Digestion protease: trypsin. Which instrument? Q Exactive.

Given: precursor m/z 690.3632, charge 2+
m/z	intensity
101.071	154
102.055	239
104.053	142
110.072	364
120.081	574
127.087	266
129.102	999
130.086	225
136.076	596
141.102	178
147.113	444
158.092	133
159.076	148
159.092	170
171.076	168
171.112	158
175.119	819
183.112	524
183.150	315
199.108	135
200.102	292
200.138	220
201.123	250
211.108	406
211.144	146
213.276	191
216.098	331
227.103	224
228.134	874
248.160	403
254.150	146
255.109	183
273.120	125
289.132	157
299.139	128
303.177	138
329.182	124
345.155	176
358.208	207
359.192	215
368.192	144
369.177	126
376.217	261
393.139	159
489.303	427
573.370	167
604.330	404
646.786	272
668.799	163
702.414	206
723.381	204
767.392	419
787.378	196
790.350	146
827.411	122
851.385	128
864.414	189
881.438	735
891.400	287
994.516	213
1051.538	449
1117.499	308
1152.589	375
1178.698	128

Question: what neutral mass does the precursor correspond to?
1378.712 Da, the result of (m/z minus 1.00728) times 2.

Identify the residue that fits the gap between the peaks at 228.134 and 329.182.
Spacing 101.048 -> threonine (T), residue mass 101.048.

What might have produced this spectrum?
LNTGLNYDLQTK [0.99]

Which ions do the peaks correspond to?
101.071 [immonium Q]; 129.102 [y1-H2O]; 130.086 [y1-NH3]; 136.076 [immonium Y]; 147.113 [y1]; 159.076 [internal TG]; 171.112 [internal GL]; 200.138 [a2]; 211.108 [b2-NH3]; 216.098 [internal NT]; 228.134 [b2]; 248.160 [y2]; 255.109 [internal NTG-H2O]; 273.120 [internal NTG]; 329.182 [b3]; 358.208 [y3-H2O]; 359.192 [y3-NH3]; 368.192 [b4-H2O]; 369.177 [b4-NH3]; 376.217 [y3]; 393.139 [internal NYD]; 489.303 [y4]; 604.330 [y5]; 767.392 [y6]; 864.414 [y7-NH3]; 881.438 [y7]; 994.516 [y8]; 1051.538 [y9]; 1152.589 [y10]

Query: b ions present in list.
b2 and b3.

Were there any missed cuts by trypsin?
None.

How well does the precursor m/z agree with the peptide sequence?
With a calculated m/z of 690.3619, the error comes to +1.9 ppm.